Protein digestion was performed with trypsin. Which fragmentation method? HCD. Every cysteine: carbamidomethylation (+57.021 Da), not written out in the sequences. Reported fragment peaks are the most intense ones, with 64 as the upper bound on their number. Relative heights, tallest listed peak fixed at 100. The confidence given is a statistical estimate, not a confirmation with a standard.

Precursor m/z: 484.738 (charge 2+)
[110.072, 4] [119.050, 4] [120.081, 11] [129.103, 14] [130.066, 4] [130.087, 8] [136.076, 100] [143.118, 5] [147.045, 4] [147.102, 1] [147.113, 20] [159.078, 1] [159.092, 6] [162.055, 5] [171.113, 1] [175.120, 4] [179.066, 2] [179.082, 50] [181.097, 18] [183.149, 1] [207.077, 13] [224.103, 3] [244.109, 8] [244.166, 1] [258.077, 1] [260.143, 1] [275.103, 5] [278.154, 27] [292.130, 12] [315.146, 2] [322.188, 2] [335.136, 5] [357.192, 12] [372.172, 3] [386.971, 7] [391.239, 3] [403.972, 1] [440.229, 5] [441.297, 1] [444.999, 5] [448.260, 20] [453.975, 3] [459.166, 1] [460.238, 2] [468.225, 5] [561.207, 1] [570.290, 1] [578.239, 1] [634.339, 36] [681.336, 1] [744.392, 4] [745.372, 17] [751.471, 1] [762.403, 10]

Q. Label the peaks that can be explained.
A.
129.103  y1-H2O
130.087  y1-NH3
136.076  immonium Y
143.118  int(GI-CO)
147.113  y1
159.092  immonium W
171.113  int(GI)
179.082  a1
207.077  b1
244.109  int(WG)
260.143  y2-H2O
278.154  y2
315.146  int(QW)
335.136  b2
357.192  int(WGI)
391.239  y3
448.260  y4
561.207  b4-NH3
578.239  b4
634.339  y5
745.372  y6-NH3
762.403  y6

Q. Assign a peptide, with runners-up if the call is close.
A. (carb)-YQWGIMK (confident)

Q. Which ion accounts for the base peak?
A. The peak at m/z 136.076 is immonium Y: the immonium ion of tyrosine.

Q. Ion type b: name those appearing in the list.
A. b1, b2 and b4.

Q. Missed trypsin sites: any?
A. None were missed.

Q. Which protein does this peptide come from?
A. Leucine--tRNA ligase, cytoplasmic (LARS1, Q9P2J5), residues 156 to 162.